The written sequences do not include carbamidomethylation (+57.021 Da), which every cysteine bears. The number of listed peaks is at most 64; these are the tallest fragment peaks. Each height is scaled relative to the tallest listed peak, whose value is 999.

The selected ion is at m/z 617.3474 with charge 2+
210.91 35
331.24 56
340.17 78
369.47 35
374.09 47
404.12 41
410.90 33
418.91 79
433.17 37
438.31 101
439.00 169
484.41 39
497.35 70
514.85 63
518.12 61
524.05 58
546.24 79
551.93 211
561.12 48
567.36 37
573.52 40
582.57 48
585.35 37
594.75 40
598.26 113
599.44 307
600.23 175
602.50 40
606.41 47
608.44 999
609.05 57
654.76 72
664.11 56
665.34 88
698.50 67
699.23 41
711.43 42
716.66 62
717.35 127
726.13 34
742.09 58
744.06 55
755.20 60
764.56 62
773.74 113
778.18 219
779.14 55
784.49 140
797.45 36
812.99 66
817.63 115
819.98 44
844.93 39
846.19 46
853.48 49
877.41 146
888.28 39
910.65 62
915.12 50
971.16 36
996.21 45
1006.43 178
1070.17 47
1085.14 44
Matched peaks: 210.91: b2-NH3 | 340.17: b3-NH3 | 438.31: b4-H2O | 439.00: b4-NH3 or y8 2+ | 518.12: y5 | 608.44: p-H2O 2+ | 665.34: y6 | 699.23: b6-NH3 | 778.18: y7 | 779.14: y7 isotope | 877.41: y8 | 1006.43: y9
Top candidate: QVEVIFGNLSK
Estimated probability: 99%
Modified residues: none | Chemical formula: C56H92N14O17 | Monoisotopic mass: 1232.6765 Da | Error: +3.0 ppm | Intensity explained: 38% | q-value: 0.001 | Protein match: DGQHR domain-containing protein (C8U37_10871, A0A2T5IL02) | Protein positions: 165-175 | Organism: Trichococcus patagoniensis

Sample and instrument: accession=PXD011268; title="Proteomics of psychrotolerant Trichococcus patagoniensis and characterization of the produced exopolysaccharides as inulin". Organism of origin: Trichococcus patagoniensis. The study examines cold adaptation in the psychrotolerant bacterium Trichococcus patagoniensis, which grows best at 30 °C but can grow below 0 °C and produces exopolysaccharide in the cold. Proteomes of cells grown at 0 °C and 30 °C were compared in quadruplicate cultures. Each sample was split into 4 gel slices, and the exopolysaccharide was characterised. Sample conditions: strain: DSM 18806T; material: cells; treatment: growth at 30 °C; extract: French press lysate, in-gel tryptic digest; fraction: gel slice b. The peptides result from digestion with trypsin. Measured on LTQ Orbitrap (CID). Fragments were measured at unit resolution, so match them within 0.5 m/z.